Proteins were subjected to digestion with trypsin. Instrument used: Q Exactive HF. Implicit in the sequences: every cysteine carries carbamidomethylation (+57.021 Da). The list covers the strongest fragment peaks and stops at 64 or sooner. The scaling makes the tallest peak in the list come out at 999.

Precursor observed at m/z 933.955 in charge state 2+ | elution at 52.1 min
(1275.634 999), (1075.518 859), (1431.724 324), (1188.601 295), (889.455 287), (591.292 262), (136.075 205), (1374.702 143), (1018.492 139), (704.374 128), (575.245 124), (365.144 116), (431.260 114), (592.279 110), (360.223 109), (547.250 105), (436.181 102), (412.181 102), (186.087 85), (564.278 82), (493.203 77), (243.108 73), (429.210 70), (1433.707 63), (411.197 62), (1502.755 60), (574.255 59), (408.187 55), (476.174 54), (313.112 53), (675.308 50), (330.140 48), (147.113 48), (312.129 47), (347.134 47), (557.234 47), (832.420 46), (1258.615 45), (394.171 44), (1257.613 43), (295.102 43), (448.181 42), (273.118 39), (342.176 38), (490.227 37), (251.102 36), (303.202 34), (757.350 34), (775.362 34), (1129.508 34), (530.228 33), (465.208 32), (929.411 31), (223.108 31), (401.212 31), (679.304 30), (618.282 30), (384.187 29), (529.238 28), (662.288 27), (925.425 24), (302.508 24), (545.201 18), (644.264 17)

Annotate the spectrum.
147.113 -> y1 +K; 303.202 -> y3 +GV; 360.223 -> y4 +G; 431.260 -> y5 +A; 591.292 -> y6 +C; 704.374 -> y7 +I; 889.455 -> y9 +GQ; 1018.492 -> y10 +E; 1075.518 -> y11 +G; 1188.601 -> y12 +L; 1275.634 -> y13 +S; 1374.702 -> y14 +V; 1431.724 -> y15 +G; 1502.755 -> y16 +A; 251.102 -> b2 +YS; 365.144 -> b3 +N; 436.181 -> b4 +A; 493.203 -> b5 +G; 679.304 -> b7 +VS; 1257.613 -> y13-H2O; 347.134 -> b3-H2O; 476.174 -> b5-NH3; 574.255 -> b6-H2O; 575.245 -> b6-NH3; 775.362 -> b8-NH3; 1258.615 -> b13-H2O; 223.108 -> a2; 408.187 -> a4; 465.208 -> a5; 186.087 -> internal-NA; 243.108 -> internal-NAG; 273.118 -> internal-SNA; 330.140 -> internal-SNAG; 342.176 -> internal-NAGV; 136.075 -> imm Y

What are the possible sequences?
1. YSNAGVSLGEGQICAGGVK, secure, 99%

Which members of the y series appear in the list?
y1, y3, y4, y5, y6, y7, y9, y10, y11, y12, y13, y14, y15 and y16.

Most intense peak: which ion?
Ion: y13. m/z: 1275.634. Corresponds to the last 13 residues (SLGEGQICAGGVK), charge 1+.

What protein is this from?
CLIP domain-containing serine protease (100114471, A0A7M6UD36), residues 302 to 320.

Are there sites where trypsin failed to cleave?
Count: 0.